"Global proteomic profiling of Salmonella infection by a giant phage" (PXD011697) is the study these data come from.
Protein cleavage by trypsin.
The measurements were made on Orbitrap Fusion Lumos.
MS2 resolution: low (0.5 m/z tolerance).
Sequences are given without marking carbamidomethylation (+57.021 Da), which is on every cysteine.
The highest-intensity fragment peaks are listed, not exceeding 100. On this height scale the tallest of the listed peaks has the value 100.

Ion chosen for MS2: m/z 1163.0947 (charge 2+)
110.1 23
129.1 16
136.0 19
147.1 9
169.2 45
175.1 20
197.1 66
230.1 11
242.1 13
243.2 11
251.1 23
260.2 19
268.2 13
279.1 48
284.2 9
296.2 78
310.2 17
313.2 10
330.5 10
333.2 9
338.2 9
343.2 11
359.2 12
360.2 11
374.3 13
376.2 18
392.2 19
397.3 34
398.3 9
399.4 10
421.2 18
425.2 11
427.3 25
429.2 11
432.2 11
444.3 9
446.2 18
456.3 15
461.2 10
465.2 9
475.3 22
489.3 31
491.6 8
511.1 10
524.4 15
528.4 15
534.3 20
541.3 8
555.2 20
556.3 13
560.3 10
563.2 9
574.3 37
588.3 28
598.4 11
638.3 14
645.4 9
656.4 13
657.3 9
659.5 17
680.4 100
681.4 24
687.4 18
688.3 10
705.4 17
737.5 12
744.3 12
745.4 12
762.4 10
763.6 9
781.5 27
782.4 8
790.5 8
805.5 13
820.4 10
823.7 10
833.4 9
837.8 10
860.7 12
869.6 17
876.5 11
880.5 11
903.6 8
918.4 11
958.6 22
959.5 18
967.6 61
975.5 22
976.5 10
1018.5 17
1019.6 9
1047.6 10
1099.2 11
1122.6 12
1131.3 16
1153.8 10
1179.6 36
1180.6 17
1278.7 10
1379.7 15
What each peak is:
m/z 147.1: y1
m/z 260.2: y2
m/z 397.3: y3
m/z 680.4: y5
m/z 781.5: y6
m/z 975.5: y8
m/z 1122.6: y9
m/z 1179.6: y10
m/z 1278.7: y11
m/z 1379.7: y12
m/z 869.6: y15 2+
m/z 967.6: y17 2+
m/z 279.1: b2
m/z 392.2: b3
m/z 489.3: b4
m/z 588.3: b5
m/z 687.4: b6
m/z 1047.6: b9
m/z 129.1: y1-H2O
m/z 374.3: b3-H2O
m/z 251.1: a2
m/z 461.2: a4
m/z 560.3: a5
m/z 659.5: a6
m/z 790.5: a7
m/z 918.4: y7 or a8
m/z 110.1: Imm-H
m/z 398.3: y3 13C
m/z 681.4: y5 13C
m/z 688.3: b6 13C
m/z 782.4: y6 13C
m/z 976.5: y8 13C
m/z 1180.6: y10 13C
Candidate peptides: {"YDIPVVMQTVGFGHTPWHIK": "99%"}
PTMs: none | Chemical formula: C110H161N27O27S | Matched intensity: 41% | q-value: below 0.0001 | Neutral mass: 2324.175 Da | Residues the ladder does not order: Y1-D2, M7-Q8, G13-H14, P16-W17